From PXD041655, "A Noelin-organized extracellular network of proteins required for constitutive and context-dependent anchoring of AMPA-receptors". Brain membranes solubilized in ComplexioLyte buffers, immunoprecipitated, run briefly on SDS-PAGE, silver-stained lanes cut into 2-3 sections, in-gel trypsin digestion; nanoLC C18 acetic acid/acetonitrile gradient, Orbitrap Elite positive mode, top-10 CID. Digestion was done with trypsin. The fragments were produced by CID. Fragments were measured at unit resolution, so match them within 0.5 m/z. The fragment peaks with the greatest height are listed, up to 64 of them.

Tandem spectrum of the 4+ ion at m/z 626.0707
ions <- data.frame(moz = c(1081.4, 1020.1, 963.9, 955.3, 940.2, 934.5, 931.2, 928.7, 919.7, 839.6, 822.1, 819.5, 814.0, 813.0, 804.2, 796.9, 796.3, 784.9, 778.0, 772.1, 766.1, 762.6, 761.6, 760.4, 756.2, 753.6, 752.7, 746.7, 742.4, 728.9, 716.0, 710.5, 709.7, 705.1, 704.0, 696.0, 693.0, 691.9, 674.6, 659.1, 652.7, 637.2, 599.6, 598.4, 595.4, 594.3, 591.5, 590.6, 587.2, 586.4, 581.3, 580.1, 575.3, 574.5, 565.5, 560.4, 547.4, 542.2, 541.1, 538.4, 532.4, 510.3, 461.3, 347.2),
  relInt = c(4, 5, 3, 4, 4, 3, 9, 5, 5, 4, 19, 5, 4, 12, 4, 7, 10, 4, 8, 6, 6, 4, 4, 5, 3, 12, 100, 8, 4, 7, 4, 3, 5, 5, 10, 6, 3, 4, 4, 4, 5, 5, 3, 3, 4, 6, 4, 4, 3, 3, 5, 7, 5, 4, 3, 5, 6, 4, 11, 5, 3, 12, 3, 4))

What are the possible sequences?
GLGFSIAGGVGNQHIPGDNSIYVTK
Reliability: confident, 99%

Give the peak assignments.
822.1 -> y15++; 510.3 -> y4; 813.0 -> y15-H2O++; 704.0 -> y21-H2O+++; 931.2 -> b20-H2O++; 778.0 -> y23+++; 575.3 -> b6; 760.4 -> b9

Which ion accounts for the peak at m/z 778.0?
The peak at m/z 778.0 is y23+++: the last 23 residues (GFSIAGGVGNQHIPGDNSIYVTK), charge 3+.

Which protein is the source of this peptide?
Disks large homolog 2 (Dlg2, Q91XM9, Mus musculus), residues 202 to 226 (other genes whose proteins hold it: 8).

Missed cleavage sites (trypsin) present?
No site was missed.

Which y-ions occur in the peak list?
y4, y15 and y23.